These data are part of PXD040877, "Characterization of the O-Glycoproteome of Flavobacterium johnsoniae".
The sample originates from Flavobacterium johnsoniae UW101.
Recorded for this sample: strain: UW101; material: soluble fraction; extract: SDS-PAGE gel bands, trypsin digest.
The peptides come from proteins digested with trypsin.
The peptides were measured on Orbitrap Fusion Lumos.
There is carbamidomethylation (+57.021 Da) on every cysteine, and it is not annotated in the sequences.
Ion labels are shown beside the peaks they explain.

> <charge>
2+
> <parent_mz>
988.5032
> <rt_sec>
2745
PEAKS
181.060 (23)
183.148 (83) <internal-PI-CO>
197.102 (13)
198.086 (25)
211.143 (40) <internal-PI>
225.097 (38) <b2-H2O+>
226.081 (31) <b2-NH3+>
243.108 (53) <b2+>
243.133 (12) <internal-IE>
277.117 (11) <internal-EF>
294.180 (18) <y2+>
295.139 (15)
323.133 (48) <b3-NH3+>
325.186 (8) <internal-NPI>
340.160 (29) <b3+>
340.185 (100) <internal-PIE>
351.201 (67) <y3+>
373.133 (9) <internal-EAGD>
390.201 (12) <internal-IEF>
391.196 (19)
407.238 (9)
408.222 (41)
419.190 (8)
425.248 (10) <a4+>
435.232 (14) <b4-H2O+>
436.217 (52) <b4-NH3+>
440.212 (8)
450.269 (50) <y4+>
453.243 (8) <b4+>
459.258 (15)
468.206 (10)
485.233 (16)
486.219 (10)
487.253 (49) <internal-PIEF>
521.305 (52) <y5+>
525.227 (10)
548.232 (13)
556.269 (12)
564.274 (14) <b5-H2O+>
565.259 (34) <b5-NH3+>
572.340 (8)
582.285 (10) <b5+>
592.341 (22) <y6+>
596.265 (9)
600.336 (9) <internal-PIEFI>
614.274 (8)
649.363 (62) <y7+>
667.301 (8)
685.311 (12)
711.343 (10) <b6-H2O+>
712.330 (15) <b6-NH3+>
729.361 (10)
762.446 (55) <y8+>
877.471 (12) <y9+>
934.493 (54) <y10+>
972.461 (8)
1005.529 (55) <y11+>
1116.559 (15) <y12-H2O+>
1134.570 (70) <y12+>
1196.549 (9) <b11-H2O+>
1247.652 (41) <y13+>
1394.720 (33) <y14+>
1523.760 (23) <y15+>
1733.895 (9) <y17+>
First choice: QNPIEFIEAGDIGAAVGFK [99%]
Mods: none
Molecular formula: C90H138N22O28
Cleavages seen: 16 of 18
Protein's organism: Flavobacterium johnsoniae
Precursor neutral mass: 1974.992 Da
Stretches of unproven order: Q1-N2, F18-K19